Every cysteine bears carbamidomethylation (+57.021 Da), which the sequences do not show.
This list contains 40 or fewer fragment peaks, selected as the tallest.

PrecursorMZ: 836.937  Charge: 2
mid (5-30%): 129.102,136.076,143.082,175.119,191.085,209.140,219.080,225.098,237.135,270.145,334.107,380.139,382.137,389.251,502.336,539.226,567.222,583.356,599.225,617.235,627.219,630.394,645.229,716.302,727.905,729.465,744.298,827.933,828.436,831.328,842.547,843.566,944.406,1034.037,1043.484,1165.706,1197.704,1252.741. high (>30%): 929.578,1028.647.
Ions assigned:
| m/z | ion |
|---|---|
| 175.119 | y1 +R |
| 389.251 | y3 +TL |
| 502.336 | y4 +L |
| 630.394 | y5 +Q |
| 729.465 | y6 +V |
| 842.547 | y7 +L |
| 929.578 | y8 +S |
| 1028.647 | y9 +V |
| 1165.706 | y10 +H |
| 583.356 | y10(2+) |
| 1252.741 | y11 +S |
| 727.905 | y13(2+) +DS |
| 219.080 | b2 +SM |
| 334.107 | b3 +D |
| 645.229 | b6 +SSH |
| 744.298 | b7 +V |
| 831.328 | b8 +S |
| 944.406 | b9 +L |
| 1043.484 | b10 +V |
| 627.219 | b6-H2O |
| 191.085 | a2 |
| 617.235 | a6 |
| 716.302 | a7 |
| 827.933 | precursor-H2O(2+) |
| 209.140 | HV-CO internal |
| 225.098 | SH internal |
| 237.135 | HV internal |
| 828.436 | precursor-H2O(2+) isotope |
Match: SMDSSHVSLVQLTLR (99%)
Modifications: none | Molecular formula: C70H121N21O24S | Calculated mass: 1671.8614 Da | Intensity explained: 82% | Observed mass: 1671.859 Da

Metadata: The biological source of the sample is Homo sapiens. Experimental condition: run type: fraction series; strain: HEK293; material: cells; dose: 250 µg peptide; fraction: 06. These are HCD spectra.